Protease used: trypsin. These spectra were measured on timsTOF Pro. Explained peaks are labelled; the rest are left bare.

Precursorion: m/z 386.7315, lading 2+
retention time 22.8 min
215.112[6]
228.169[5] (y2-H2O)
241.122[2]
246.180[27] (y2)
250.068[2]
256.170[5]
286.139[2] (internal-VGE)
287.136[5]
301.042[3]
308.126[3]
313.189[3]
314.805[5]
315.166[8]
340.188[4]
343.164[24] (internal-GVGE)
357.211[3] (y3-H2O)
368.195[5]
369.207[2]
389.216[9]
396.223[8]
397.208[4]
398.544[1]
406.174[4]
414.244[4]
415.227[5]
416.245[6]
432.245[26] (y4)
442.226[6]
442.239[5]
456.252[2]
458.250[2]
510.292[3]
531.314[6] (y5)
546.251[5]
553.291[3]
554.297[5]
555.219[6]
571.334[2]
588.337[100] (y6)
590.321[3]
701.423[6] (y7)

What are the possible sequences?
ALGVGEVK - near certain

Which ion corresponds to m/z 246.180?
m/z 246.180, ion y2, the last 2 residues (VK), charge 1+.

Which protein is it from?
3-hydroxydecanoyl-[acyl-carrier-protein] dehydratase (fabA, B8GVZ8), residues 104 to 111 (other genes whose proteins hold it: 1).